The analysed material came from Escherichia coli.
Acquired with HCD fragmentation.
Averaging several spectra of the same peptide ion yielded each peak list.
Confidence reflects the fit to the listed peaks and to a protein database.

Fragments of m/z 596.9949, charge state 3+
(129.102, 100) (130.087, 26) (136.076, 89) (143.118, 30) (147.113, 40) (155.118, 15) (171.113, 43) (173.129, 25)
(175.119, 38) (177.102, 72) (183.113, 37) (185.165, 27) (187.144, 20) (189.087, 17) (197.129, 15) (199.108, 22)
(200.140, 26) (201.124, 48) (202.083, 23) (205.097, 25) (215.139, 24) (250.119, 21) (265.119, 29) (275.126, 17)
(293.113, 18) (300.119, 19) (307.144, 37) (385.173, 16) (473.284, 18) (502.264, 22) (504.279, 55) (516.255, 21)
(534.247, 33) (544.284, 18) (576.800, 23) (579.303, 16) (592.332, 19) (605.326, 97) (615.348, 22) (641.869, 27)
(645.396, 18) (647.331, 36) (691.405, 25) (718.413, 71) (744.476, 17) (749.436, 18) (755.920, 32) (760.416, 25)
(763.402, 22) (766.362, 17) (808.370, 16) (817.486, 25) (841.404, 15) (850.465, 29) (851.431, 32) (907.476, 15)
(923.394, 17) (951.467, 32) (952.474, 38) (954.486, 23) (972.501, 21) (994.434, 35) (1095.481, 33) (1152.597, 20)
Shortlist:
1) EVETKSAGGIVLTGSAAAK (highly likely)
PTMs: none; Matched intensity: 28%; From protein: Co-chaperonin GroES (groES, P0A6F9); Residues: 16-34; Residues whose order the peaks leave open: E1-I10, G14-A18
Fragment annotation:
y1-H2O: 129.102
y7: 605.326
y8: 718.413
y6: 504.279
a2: 201.124
y1: 147.113
y1-NH3: 130.087
y2-H2O: 200.140
y9: 817.486
b10-H2O: 954.486
b10: 972.501
b9-H2O: 841.404